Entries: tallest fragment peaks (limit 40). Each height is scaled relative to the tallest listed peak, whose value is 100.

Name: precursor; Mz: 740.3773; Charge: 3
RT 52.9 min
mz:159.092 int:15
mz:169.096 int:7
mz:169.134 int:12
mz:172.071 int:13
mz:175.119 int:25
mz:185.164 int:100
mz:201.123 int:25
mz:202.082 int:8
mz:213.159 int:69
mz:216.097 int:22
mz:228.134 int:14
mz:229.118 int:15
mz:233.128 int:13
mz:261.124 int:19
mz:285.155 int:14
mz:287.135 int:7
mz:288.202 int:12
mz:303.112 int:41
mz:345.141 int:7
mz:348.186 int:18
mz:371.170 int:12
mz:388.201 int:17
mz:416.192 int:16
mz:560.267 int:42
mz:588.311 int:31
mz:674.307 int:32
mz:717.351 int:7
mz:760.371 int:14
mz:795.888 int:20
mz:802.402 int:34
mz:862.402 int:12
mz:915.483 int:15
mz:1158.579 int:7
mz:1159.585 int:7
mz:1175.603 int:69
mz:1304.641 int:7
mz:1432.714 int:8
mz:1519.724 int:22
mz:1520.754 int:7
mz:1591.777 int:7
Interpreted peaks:
172.07 → internal GN
185.16 → a2
202.08 → internal SN
213.16 → b2
216.10 → internal ASG
228.13 → internal NI
233.13 → internal PY-28
261.12 → internal PY
285.16 → internal GNI
287.14 → internal ASGA
303.11 → internal MGN
345.14 → internal SGAE
348.19 → y3
416.19 → internal LMGN
560.27 → y5
588.31 → y10^2
674.31 → y6
760.37 → y14^2
795.89 → y15^2
802.40 → y7
915.48 → y8
1158.58 → y10-17
1159.59 → y10-17+i
1175.60 → y10
1304.64 → y11
1432.71 → y13
1519.72 → y14
Top hit: VLMGNIASGAEPYIKNPDSNK with an M+1 precursor (90%)
Mods: none | Elemental formula: C96H156N26O32S | Theoretical neutral mass: 2217.1100 Da | Bond coverage: 11 of 20 | Protein match: Dedicator of cytokinesis protein 10 (DOCK10, Q96BY6) | Species: Homo sapiens | Observed mass: 2218.110 Da (M+1 peak) | Order not fixed by the main ion series: V1-L2, M3-I6, G9-A10, P12-Y13, P17-D18, S19-K21

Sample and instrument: The sample was prepared from Homo sapiens. The digesting enzyme was trypsin. How were the ions fragmented? By HCD.